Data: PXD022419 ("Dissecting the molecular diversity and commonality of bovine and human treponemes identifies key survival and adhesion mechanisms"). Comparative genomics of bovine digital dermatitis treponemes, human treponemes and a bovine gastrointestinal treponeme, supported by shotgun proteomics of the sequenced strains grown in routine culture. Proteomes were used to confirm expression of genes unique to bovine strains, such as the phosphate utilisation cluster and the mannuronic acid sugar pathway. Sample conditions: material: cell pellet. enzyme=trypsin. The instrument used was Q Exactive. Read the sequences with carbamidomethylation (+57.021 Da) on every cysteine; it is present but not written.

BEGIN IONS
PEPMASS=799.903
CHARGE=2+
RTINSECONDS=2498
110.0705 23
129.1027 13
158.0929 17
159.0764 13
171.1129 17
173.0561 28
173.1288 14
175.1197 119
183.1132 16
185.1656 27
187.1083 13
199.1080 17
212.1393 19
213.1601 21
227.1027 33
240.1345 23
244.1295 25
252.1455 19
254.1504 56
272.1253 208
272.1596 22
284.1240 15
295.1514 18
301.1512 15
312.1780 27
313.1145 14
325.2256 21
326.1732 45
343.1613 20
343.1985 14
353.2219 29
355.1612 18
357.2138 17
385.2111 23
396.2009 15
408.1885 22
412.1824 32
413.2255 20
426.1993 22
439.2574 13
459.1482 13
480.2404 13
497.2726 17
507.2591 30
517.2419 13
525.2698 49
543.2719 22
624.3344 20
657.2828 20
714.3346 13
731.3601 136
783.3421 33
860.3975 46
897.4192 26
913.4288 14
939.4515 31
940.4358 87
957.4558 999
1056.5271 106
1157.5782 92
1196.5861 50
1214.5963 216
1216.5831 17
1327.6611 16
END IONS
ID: GDVLGTVPEGNFTHR
How sure: 99%
PTMs: none; Formula: C69H107N21O23; Calculated mass: 1597.7849 Da; Protein: V-type ATP synthase alpha chain (atpA, A0AA87NS60); Location: 136-150; Order not shown by the fragments: G1-D2, G10-F12
Peak labels: 110.0705 imm. H, 158.0929 y1-NH3, 159.0764 int. GT, 171.1129 int. LG, 173.0561 b2, 175.1197 y1, 185.1656 int. VL-CO, 199.1080 int. PE-CO, 213.1601 int. VL, 227.1027 int. PE, 244.1295 a3, 254.1504 int. LGT-H2O, 272.1253 b3, 272.1596 int. LGT, 284.1240 int. PEG, 295.1514 y2-NH3, 312.1780 y2, 326.1732 int. VPE, 357.2138 a4, 385.2111 b4, 396.2009 y3-NH3, 413.2255 y3, 525.2698 b6-H2O, 543.2719 b6, 624.3344 b7-H2O, 714.3346 y6-NH3, 731.3601 y6, 860.3975 y7, 939.4515 y8-H2O, 940.4358 y8-NH3, 957.4558 y8, 1056.5271 y9, 1157.5782 y10, 1196.5861 y11-H2O, 1214.5963 y11, 1327.6611 y12